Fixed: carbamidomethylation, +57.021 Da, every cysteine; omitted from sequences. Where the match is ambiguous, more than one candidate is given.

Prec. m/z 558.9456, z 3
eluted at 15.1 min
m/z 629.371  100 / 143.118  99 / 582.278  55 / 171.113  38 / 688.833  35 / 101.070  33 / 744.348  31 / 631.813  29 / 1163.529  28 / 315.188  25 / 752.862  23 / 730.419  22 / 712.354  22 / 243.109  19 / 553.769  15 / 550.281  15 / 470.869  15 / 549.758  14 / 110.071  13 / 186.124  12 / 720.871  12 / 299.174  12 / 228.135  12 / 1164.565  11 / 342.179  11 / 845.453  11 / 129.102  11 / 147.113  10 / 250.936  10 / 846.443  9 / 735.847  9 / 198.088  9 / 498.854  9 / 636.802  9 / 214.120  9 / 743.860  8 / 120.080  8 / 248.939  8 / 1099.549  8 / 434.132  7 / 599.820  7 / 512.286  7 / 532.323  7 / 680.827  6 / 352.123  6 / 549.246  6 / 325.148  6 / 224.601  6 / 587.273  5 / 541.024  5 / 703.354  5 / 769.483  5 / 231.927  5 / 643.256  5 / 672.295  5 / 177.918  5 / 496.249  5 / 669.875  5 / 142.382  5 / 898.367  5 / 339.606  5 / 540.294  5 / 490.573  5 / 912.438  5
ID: AVQNVGNM[Oxidation]DTPASRAK (prob. 0.99)
PTMs: oxidation on M8 | Calculated mass: 1673.8155 Da | Precursor mass error: -0.3 ppm | Matched intensity: 71% | Cleavages seen: 10 of 15
Labelled peaks:
101.070,immonium Q
129.102,y1-18
143.118,a2
147.113,y1
171.113,b2
186.124,int(NV-28)
214.120,int(NV)
228.135,int(VQ)
243.109,int(QN)
299.174,b3
315.188,y6(2+)
342.179,int(VQN)
434.132,int(GNM[Oxidation]D)
512.286,b5
532.323,y5
550.281,y11-64(2+)
553.769,y10(2+)
582.278,y11(2+)
629.371,y6
631.813,y12(2+)
688.833,y13(2+)
730.419,y7
743.860,y14-18(2+)
744.348,y14-17(2+)
752.862,y14(2+)
845.453,y8
1099.549,y11-64
1163.529,y11

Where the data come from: Sample origin: Homo sapiens. Digestion: trypsin. The spectra were recorded with HCD fragmentation.